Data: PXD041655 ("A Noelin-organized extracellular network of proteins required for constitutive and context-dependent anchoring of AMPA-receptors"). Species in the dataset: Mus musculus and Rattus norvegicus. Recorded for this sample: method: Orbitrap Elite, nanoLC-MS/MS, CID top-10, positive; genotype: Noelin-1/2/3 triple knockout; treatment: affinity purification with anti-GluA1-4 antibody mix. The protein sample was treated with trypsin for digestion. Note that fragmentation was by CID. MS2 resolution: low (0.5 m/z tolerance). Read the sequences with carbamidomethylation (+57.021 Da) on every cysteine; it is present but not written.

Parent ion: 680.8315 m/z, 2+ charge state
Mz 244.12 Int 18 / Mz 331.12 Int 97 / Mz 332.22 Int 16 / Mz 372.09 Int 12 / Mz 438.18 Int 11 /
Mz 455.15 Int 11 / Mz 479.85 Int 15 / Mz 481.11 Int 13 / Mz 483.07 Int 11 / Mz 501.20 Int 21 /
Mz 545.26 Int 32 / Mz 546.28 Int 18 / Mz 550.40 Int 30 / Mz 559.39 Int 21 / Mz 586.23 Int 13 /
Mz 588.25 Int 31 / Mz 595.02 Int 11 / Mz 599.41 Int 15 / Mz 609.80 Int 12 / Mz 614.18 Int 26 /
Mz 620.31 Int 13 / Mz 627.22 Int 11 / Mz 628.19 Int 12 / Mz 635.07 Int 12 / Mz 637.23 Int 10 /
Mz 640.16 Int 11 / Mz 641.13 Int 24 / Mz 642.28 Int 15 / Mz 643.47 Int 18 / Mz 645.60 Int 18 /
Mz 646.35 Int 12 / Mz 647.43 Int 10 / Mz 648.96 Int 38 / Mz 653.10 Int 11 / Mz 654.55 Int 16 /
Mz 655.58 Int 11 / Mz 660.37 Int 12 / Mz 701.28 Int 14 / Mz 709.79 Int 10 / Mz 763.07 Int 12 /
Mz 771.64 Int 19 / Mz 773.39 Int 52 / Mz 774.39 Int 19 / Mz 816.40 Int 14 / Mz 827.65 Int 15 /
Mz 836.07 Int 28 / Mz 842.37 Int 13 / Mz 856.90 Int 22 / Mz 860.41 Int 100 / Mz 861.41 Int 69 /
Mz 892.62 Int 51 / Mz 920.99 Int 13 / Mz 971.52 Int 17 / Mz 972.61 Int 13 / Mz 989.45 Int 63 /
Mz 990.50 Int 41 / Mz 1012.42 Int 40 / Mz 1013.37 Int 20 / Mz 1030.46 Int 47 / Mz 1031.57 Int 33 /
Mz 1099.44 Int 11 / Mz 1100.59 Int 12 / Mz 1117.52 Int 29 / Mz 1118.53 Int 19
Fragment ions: y2 or b3 = 244.12, y3 = 331.12, b4 = 372.09, b5-H2O = 483.07, b5 = 501.20, y5 = 545.26, y10(2+) = 559.39, b6 = 588.25, y6 = 660.37, b7 = 701.28, y7 = 773.39, y7 M+1 = 774.39, b8 = 816.40, y8-H2O = 842.37, y8 = 860.41, y8 M+1 = 861.41, y9 = 989.45, y9 M+1 = 990.50, b10-H2O = 1012.42, b10 = 1030.46, b10 M+1 = 1031.57, b11-H2O = 1099.44, y10 = 1117.52, y10 M+1 = 1118.53
Assignment: [+27.9949]-GSAQESLDTISPK
Chance of being right: 0.55
Alternative assignments: GS[+27.9949]AQESLDTISPK (0.35)
Source protein: Microtubule-associated protein 2 (Map2, P20357)
Residues: 598-610
Organism: Mus musculus
Measured neutral mass: 1359.648 Da